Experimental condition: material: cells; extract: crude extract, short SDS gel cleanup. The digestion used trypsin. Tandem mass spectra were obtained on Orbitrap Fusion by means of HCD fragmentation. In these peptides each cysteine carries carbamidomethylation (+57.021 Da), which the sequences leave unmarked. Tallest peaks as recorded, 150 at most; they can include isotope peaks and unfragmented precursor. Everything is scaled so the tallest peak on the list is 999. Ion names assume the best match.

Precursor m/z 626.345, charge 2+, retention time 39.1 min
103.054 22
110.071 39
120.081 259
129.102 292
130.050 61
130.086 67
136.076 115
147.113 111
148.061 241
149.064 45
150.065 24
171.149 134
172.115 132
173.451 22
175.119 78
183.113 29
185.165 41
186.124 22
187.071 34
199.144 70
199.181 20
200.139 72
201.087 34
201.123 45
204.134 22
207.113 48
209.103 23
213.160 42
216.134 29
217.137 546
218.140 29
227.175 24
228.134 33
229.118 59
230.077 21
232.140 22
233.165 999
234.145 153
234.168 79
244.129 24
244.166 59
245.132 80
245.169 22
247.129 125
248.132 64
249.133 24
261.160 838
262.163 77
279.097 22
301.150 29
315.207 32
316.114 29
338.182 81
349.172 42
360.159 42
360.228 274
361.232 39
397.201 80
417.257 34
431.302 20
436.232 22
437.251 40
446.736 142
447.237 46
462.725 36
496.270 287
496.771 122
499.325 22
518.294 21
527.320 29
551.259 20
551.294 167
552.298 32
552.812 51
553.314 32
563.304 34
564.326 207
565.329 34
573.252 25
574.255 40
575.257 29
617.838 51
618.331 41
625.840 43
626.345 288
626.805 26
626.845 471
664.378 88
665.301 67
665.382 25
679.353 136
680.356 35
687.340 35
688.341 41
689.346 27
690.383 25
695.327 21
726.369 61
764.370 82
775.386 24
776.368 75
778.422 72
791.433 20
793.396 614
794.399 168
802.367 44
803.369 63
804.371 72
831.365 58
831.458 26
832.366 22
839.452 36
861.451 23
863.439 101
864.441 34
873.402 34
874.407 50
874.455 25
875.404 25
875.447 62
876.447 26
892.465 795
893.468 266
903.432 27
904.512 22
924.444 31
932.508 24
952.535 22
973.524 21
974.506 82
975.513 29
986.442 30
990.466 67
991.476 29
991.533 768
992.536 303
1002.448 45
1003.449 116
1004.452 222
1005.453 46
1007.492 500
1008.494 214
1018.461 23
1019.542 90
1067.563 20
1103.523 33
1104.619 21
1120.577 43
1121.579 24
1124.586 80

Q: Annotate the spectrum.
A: {"147.113": "y1", "417.257": "y3", "564.326": "y4", "679.353": "y5", "793.396": "y6", "397.201": "y6 2+", "892.465": "y7", "446.736": "y7 2+", "991.533": "y8", "496.270": "y8 2+", "1104.619": "y9", "552.812": "y9 2+", "261.160": "b2", "360.228": "b3", "129.102": "y1-H2O", "130.086": "y1-NH3", "775.386": "y6-H2O", "776.368": "y6-NH3", "874.455": "y7-H2O", "973.524": "y8-H2O", "974.506": "y8-NH3", "233.165": "a2", "617.838": "precursor-NH3 2+", "626.345": "precursor 2+", "171.149": "int VV-CO", "185.165": "int IV-CO", "199.144": "int VV", "213.160": "int IV", "230.077": "int ND", "120.081": "imm(F)", "234.168": "a2 13C", "262.163": "b2 13C", "361.232": "b3 13C", "447.237": "y7 2+ 13C", "496.771": "y8 2+ 13C", "553.314": "y9 2+ 13C", "565.329": "y4 13C", "680.356": "y5 13C", "794.399": "y6 13C", "893.468": "y7 13C", "975.513": "y8-NH3 13C", "992.536": "y8 13C"}

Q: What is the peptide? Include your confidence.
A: FIVVNDFNRK
Reliability: 99%

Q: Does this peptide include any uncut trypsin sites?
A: 1 missed: after R9.

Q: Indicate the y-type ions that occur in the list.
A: y1, y3, y4, y5, y6, y7, y8 and y9.

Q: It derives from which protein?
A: RNA-binding domain-containing protein (SMUL_1975, A0AA86E035, Sulfurospirillum multivorans), residues 314 to 323.